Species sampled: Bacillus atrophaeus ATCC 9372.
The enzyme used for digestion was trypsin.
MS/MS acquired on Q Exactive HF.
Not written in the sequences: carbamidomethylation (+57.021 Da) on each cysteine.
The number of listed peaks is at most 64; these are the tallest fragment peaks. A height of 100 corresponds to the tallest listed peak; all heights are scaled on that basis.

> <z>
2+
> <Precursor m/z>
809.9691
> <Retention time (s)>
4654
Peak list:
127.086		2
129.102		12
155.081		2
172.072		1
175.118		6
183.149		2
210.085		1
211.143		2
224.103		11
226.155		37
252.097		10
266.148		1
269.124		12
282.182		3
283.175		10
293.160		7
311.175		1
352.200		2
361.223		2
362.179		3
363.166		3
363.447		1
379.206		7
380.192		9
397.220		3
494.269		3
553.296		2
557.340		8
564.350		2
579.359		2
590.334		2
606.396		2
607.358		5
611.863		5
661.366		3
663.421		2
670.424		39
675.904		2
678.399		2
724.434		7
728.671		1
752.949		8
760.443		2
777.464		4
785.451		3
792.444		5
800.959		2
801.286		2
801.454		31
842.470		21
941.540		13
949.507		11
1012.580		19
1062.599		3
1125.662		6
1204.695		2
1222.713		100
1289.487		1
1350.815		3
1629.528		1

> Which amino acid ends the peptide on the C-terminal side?
That is arginine (R).

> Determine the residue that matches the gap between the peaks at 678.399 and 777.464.
Peak-to-peak difference 99.065; matches valine (V), residue mass 99.068.

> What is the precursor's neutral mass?
The calculation (m/z − 1.00728) × 2 returns 1617.924 Da.

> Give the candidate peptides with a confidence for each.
{"NGPKPIAVGDLPVSVR": "almost certain, 99%"}

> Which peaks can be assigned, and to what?
175.118 → y1
361.223 → y3
557.340 → y5
670.424 → y6
785.451 → y7
842.470 → y8
941.540 → y9
1012.580 → y10
1125.662 → y11
1222.713 → y12
611.863 → y12^2
1350.815 → y13
675.904 → y13^2
724.434 → y14^2
752.949 → y15^2
172.072 → b2
269.124 → b3
397.220 → b4
494.269 → b5
607.358 → b6
678.399 → b7
777.464 → b8
949.507 → b10
1062.599 → b11
1204.695 → y12-H2O
252.097 → b3-NH3
379.206 → b4-H2O
380.192 → b4-NH3
590.334 → b6-NH3
661.366 → b7-NH3
760.443 → b8-NH3
579.359 → a6
800.959 → parent-H2O^2
801.454 → parent-NH3^2
127.086 → internal-GP-CO
155.081 → internal-GP
183.149 → internal-PI-CO
211.143 → internal-PI
226.155 → internal-PK
282.182 → internal-PIA
283.175 → internal-GPK
553.296 → internal-PIAVGD
606.396 → internal-PKPIAV

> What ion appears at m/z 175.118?
Peak at m/z 175.118, assigned y1: the last residue (R), charge 1+.

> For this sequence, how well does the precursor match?
From the calculated m/z, 809.9674, an error of +2.1 ppm follows.

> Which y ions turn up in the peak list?
y1, y3, y5, y6, y7, y8, y9, y10, y11, y12, y13, y14 and y15.

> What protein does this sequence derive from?
6-phospho-beta-glucosidase (BATR1942_17235, A0ABM5M2X5), residues 362 to 377.